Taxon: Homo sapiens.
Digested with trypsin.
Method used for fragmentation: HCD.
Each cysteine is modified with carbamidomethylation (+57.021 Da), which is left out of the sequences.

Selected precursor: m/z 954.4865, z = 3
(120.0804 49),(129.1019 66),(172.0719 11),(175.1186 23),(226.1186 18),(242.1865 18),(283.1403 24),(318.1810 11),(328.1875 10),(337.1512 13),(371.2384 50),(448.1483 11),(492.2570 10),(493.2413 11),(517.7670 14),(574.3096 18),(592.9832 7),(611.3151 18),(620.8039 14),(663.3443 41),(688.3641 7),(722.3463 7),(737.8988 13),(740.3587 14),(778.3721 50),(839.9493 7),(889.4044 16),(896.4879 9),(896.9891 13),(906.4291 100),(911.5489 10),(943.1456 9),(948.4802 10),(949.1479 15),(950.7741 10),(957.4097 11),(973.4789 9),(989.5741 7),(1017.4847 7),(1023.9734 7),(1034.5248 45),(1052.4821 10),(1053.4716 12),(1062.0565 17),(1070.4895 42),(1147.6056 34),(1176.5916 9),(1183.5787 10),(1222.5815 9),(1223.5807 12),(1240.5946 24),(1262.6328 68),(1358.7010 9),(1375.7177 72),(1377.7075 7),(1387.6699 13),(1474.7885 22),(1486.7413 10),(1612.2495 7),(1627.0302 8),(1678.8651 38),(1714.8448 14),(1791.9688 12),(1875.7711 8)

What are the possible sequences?
[Gln->pyro-Glu]-QVGNKTECGLLGFVLDLKQDYEPVR
How sure: very high

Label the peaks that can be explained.
120.0804  F immonium
172.0719  internal GN
175.1186  y1
242.1865  internal LK
318.1810  internal LGF
328.1875  internal VLD
371.2384  y3
448.1483  internal TECG
492.2570  b5-H2O
493.2413  b5-NH3
517.7670  y8^2
574.3096  y9^2
611.3151  b6
620.8039  b12^2
663.3443  y5
688.3641  y11^2
722.3463  b7-H2O
737.8988  y12^2
740.3587  b7
778.3721  y6
839.9493  y14^2
889.4044  y7-NH3
896.4879  y15^2
896.9891  y15^2 M+1
906.4291  y7
948.4802  parent-H2O^3
957.4097  b9
1017.4847  y8-NH3
1034.5248  y8
1052.4821  b10-H2O
1053.4716  b10-NH3
1070.4895  b10
1147.6056  y9
1176.5916  y20^2
1183.5787  b11
1222.5815  b12-H2O
1223.5807  b12-NH3
1240.5946  b12
1262.6328  y10
1358.7010  y11-NH3
1375.7177  y11
1387.6699  b13
1474.7885  y12
1486.7413  b14
1678.8651  y14
1714.8448  b16
1791.9688  y15

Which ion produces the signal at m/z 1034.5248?
Ion y8 is the peak at m/z 1034.5248: the last 8 residues (KQDYEPVR), charge 1+.

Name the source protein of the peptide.
Plasma membrane calcium-transporting ATPase 2 (ATP2B2, Q01814), residues 564 to 588.

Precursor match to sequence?
Taking 954.4883 as the calculated m/z, the error equals -1.8 ppm.